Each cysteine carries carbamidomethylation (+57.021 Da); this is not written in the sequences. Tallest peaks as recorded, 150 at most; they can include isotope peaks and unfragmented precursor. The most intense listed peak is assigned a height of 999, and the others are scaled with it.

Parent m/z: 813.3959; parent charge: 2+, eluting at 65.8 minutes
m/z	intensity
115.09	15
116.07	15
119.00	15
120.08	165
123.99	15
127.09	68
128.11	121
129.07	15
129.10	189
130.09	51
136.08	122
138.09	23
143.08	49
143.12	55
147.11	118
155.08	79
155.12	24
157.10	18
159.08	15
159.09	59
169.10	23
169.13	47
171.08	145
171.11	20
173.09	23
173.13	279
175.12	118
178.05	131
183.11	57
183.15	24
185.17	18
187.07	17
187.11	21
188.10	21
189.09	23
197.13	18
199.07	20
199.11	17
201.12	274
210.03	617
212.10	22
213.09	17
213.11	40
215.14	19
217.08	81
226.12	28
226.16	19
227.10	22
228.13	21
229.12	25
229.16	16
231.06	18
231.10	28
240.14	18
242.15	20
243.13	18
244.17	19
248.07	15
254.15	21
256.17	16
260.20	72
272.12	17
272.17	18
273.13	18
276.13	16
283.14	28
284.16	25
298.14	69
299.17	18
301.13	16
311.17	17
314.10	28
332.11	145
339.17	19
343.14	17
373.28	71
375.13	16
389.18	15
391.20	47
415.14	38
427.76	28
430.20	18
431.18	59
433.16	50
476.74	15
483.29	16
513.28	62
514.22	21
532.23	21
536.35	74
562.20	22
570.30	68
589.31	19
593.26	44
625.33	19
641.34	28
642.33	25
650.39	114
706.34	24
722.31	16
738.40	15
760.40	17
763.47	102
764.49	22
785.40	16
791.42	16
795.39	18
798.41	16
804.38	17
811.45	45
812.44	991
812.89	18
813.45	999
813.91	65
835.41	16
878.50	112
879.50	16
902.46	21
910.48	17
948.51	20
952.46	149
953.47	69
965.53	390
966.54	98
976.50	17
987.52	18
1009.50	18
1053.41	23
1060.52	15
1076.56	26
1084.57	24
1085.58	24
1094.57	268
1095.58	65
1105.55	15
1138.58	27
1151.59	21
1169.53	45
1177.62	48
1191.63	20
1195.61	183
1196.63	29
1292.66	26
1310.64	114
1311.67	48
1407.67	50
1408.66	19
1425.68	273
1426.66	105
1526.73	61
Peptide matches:
  VTN[Deamidated]DTESDINYLLK (99%)
Modifications: deamidation on N3
Matched intensity: 40%
Protein: Angiotensin-converting enzyme (ACE, P12821)
Protein's organism: Homo sapiens
Observed mass: 1624.777 Da
Residues the ladder does not order: none
Fragment annotation:
* 147.11 = y1
* 260.20 = y2
* 373.28 = y3
* 536.35 = y4
* 650.39 = y5
* 763.47 = y6
* 878.50 = y7
* 965.53 = y8
* 1094.57 = y9
* 1195.61 = y10
* 1310.64 = y11
* 1425.68 = y12
* 1526.73 = y13
* 201.12 = b2
* 431.18 = b4
* 532.23 = b5
* 129.10 = y1-H2O
* 130.09 = y1-NH3
* 948.51 = y8-NH3
* 1076.56 = y9-H2O
* 1177.62 = y10-H2O
* 589.31 = y10-H2O++
* 1292.66 = y11-H2O
* 1407.67 = y12-H2O
* 1408.66 = y12-NH3
* 183.11 = b2-H2O
* 298.14 = b3-H2O
* 514.22 = b5-H2O
* 173.13 = a2
* 804.38 = precursor-H2O++
* 189.09 = int TN[Deamidated]-CO
* 199.07 = int TN[Deamidated]-H2O
* 217.08 = int TN[Deamidated]
* 228.13 = int IN
* 229.12 = int DI
* 231.06 = int N[Deamidated]D
* 231.10 = int TE
* 314.10 = int TN[Deamidated]D-H2O
* 332.11 = int TN[Deamidated]D
* 391.20 = int INY
* 430.20 = int SDIN
* 433.16 = int TN[Deamidated]DT
* 136.08 = immonium Y
* 966.54 = y8 isotope
* 1095.58 = y9 isotope

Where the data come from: The analysed material came from Homo sapiens. Conditions of this sample: material: lung tissue; clinical group: lung adenocarcinoma tumor; method: nanoLC-MS/MS, Q Exactive Plus, data-dependent, label-free. Digested with trypsin. Tandem mass spectra were obtained by HCD.